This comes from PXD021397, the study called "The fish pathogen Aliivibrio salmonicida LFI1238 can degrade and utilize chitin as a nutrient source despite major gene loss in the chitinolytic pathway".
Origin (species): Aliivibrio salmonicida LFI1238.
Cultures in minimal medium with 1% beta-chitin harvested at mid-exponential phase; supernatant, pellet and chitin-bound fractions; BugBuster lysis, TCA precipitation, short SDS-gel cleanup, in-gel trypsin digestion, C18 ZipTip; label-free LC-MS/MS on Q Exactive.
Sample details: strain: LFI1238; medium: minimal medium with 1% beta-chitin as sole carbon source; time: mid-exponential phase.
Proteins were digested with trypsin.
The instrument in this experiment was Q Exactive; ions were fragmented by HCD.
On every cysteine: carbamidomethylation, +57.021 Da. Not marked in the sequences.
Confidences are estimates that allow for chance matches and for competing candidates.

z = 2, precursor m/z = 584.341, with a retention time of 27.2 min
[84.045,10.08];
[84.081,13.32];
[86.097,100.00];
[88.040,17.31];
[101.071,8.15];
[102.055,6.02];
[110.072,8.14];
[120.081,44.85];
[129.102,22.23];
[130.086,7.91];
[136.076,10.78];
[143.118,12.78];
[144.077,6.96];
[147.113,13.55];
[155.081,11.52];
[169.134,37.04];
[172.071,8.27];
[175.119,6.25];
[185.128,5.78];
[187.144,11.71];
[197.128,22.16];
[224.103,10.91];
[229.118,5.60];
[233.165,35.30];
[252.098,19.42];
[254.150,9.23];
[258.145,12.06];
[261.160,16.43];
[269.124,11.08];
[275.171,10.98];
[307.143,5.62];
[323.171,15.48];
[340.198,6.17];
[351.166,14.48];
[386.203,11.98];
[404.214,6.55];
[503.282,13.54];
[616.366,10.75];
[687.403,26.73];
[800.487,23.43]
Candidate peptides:
- NGPVIAIVEQK	0.99
Modified residues: none
Chemical formula: C52H90N14O16
Calculated mass: 1166.6659 Da
Matched intensity: 69%
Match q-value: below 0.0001
Protein match: Bifunctional protein GlmU (glmU, B6EHG2)
Protein positions: 143-153
Species: Aliivibrio salmonicida
Observed mass: 1166.667 Da
Matched peaks:
imm(E-H2O)	84.045
imm(K-NH3)	84.081
imm(L/I)	86.097
imm(Q)	101.071
imm(E)	102.055
y1-H2O	129.102
y1-NH3	130.086
a2	144.077
y1	147.113
internal GP	155.081
internal PV-CO	169.134
b2	172.071
internal IA	185.128
internal PV	197.128
internal VE	229.118
b3-NH3	252.098
internal GPV	254.150
y2-NH3	258.145
b3	269.124
y2	275.171
b4-NH3	351.166
y3-H2O	386.203
y3	404.214
y4	503.282
y5	616.366
y6	687.403
y7	800.487